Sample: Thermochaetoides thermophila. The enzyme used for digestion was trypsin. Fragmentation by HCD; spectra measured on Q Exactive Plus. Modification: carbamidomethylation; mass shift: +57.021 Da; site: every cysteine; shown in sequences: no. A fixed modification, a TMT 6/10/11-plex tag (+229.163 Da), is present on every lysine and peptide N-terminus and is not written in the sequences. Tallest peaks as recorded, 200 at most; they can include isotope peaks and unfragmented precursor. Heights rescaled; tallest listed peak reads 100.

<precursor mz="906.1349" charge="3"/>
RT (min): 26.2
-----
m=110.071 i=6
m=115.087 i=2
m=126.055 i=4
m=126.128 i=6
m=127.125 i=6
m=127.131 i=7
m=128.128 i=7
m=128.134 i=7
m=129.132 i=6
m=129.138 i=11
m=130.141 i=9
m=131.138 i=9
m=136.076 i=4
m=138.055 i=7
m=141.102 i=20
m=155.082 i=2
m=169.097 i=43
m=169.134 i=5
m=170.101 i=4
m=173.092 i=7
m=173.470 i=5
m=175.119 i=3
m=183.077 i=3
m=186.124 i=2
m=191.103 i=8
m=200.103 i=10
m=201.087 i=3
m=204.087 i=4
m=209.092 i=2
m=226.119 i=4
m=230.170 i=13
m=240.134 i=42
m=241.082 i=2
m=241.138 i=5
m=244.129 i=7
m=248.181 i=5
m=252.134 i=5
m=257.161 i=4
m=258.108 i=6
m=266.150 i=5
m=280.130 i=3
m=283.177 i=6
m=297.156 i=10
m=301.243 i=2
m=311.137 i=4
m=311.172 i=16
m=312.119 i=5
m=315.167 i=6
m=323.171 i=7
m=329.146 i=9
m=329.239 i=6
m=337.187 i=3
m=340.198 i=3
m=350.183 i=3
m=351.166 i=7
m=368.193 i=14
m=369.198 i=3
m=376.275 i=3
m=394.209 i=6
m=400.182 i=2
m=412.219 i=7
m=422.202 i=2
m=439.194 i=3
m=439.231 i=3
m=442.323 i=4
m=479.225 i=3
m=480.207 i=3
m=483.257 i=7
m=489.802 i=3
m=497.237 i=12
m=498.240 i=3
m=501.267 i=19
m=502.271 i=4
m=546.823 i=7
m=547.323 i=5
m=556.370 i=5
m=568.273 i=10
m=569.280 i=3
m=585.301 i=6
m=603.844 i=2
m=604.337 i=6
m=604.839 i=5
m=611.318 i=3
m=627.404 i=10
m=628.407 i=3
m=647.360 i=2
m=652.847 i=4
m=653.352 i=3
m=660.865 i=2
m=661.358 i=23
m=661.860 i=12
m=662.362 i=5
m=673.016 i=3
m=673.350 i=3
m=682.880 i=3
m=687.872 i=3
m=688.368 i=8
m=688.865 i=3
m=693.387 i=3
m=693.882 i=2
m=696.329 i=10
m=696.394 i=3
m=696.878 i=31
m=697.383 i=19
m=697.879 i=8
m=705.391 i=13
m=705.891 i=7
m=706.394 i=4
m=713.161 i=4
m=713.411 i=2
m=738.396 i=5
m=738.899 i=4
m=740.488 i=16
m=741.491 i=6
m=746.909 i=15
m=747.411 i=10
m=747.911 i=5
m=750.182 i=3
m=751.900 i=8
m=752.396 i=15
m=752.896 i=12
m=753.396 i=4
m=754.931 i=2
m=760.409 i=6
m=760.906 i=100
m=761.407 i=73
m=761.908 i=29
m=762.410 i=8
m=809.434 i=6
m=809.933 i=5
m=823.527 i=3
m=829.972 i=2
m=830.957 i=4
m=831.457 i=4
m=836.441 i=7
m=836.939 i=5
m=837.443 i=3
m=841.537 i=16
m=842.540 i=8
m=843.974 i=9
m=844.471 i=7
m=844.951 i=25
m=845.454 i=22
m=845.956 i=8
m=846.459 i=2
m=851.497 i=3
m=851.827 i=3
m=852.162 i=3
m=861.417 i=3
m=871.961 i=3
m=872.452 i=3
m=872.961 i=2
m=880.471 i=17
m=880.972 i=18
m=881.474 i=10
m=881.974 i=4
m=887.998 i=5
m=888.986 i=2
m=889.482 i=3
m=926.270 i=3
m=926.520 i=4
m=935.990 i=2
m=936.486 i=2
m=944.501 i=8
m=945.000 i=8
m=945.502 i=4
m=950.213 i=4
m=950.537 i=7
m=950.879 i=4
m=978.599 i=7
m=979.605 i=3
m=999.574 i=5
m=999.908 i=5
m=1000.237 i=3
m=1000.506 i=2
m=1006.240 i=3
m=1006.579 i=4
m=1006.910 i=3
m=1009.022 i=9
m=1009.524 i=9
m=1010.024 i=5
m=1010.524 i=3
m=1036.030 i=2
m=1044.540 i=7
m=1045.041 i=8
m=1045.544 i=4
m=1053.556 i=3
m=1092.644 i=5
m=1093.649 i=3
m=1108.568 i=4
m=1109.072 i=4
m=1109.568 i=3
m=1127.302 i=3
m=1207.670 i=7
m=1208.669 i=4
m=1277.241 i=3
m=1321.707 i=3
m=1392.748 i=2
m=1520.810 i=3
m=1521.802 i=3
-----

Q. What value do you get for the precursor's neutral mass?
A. With 1.00728 as the proton mass, (m/z − 1.00728) × 3 = 2715.383 Da.

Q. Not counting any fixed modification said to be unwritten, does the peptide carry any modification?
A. Yes - deamidation on N9.

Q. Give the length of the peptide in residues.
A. Residue count: 25.

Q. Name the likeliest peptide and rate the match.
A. VLNALTHNN[Deamidated]NAQPAAQEAQPAAATA
Confidence: 98%

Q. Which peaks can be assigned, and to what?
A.
191.103 → y2
501.267 → y6
329.239 → b1
442.323 → b2
556.370 → b3
627.404 → b4
740.488 → b5
841.537 → b6
978.599 → b7
489.802 → b7++
1092.644 → b8
546.823 → b8++
1207.670 → b9
604.337 → b9++
1321.707 → b10
661.358 → b10++
1392.748 → b11
696.878 → b11++
1520.810 → b12
760.906 → b12++
809.434 → b13++
844.951 → b14++
880.471 → b15++
944.501 → b16++
1009.022 → b17++
1044.540 → b18++
1108.568 → b19++
173.092 → y2-H2O
244.129 → y3-H2O
315.167 → y4-H2O
483.257 → y6-H2O
611.318 → y7-H2O
823.527 → b6-H2O
652.847 → b10-NH3++
687.872 → b11-H2O++
688.368 → b11-NH3++
751.900 → b12-H2O++
752.396 → b12-NH3++
836.441 → b14-NH3++
871.961 → b15-NH3++
935.990 → b16-NH3++
1000.506 → b17-NH3++
1036.030 → b18-NH3++
301.243 → a1
141.102 → int(PA-CO)
169.097 → int(PA)
183.077 → int(EA-H2O)
200.103 → int(AQ)
201.087 → int(EA)
226.119 → int(QP)
240.134 → int(PAA)
258.108 → int(QE)
297.156 → int(AQP)
311.137 → int(AQE-H2O)
311.172 → int(PAAA)
329.146 → int(AQE)
368.193 → int(AQPA)
400.182 → int(AAQE)
412.219 → int(PAAAT)
497.237 → int(PAAQE)
568.273 → int(PAAQEA)
110.071 → imm. H
230.170 → whole tag
126.128 → reporter ion
127.125 → reporter ion
127.131 → reporter ion
128.128 → reporter ion
128.134 → reporter ion
129.132 → reporter ion
129.138 → reporter ion
130.141 → reporter ion
131.138 → reporter ion
170.101 → int(PA) M+1
241.138 → int(PAA) M+1
369.198 → int(AQPA) M+1
498.240 → int(PAAQE) M+1
502.271 → y6 M+1
547.323 → b8++ M+1
569.280 → int(PAAQEA) M+1
604.839 → b9++ M+1
628.407 → b4 M+1
653.352 → b10-NH3++ M+1
661.860 → b10++ M+1
662.362 → b10++ M+2
688.865 → b11-NH3++ M+1
697.383 → b11++ M+1
697.879 → b11++ M+2
741.491 → b5 M+1
752.896 → b12-NH3++ M+1
753.396 → b12-NH3++ M+2
761.407 → b12++ M+1
761.908 → b12++ M+2
762.410 → b12++ M+3
809.933 → b13++ M+1
836.939 → b14-NH3++ M+1
837.443 → b14-NH3++ M+2
842.540 → b6 M+1
845.454 → b14++ M+1
845.956 → b14++ M+2
846.459 → b14++ M+3
880.972 → b15++ M+1
881.474 → b15++ M+2
881.974 → b15++ M+3
936.486 → b16-NH3++ M+1
945.000 → b16++ M+1
945.502 → b16++ M+2
979.605 → b7 M+1
1009.524 → b17++ M+1
1010.024 → b17++ M+2
1010.524 → b17++ M+3
1045.041 → b18++ M+1
1045.544 → b18++ M+2
1093.649 → b8 M+1
1109.072 → b19++ M+1
1109.568 → b19++ M+2
1208.669 → b9 M+1
1521.802 → b12 M+1

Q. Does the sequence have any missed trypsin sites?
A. No missed sites.

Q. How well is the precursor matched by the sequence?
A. Error +1.8 ppm vs. calculated m/z 906.1332.

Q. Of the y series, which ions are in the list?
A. y2 and y6.